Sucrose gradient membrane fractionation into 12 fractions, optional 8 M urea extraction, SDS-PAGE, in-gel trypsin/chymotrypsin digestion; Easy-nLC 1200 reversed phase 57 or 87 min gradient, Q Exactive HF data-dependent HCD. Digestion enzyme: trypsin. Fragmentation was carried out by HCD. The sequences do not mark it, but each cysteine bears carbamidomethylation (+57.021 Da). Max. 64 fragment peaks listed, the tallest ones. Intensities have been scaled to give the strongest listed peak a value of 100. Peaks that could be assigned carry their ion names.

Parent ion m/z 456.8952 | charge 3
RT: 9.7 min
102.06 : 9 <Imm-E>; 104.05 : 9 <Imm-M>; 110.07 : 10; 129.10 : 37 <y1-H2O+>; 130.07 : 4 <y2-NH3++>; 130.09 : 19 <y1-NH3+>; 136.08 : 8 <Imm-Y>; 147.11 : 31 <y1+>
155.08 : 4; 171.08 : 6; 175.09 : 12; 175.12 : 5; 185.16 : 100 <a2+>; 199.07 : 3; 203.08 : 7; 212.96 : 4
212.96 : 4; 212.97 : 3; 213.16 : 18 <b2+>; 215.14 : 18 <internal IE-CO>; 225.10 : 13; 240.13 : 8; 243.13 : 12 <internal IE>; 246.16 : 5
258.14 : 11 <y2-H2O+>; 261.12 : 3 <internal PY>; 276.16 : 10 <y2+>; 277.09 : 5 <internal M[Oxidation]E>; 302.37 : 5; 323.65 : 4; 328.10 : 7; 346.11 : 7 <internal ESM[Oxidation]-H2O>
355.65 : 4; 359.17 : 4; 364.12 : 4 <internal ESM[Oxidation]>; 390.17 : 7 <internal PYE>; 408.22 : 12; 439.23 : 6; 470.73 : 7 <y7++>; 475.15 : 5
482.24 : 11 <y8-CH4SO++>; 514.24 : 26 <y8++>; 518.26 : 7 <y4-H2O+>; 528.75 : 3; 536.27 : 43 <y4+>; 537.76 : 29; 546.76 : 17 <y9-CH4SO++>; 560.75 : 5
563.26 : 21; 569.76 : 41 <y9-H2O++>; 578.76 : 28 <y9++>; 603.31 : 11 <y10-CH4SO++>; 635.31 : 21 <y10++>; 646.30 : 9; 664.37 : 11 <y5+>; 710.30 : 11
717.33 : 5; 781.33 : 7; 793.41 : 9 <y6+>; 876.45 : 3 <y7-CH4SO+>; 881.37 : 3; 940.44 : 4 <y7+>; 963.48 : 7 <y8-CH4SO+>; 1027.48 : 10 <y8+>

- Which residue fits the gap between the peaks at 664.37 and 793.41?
  The two peaks differ by 129.04; this matches glutamate (E), residue mass 129.04.

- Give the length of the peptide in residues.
  Its length is 11 residues.

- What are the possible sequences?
  VIESM[Oxidation]EKPYEK, 99%

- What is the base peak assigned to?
  m/z 185.16 = a2+; the first 2 residues (VI), charge 1+, minus CO.

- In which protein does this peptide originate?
  Lytic murein transglycosylase B (mltB, A0A4Q5N8K2), residues 71 to 81 (not unique: other genes encoding it, 1).

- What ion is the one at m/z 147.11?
  What appears at m/z 147.11 is y1+, namely the last residue (K), charge 1+.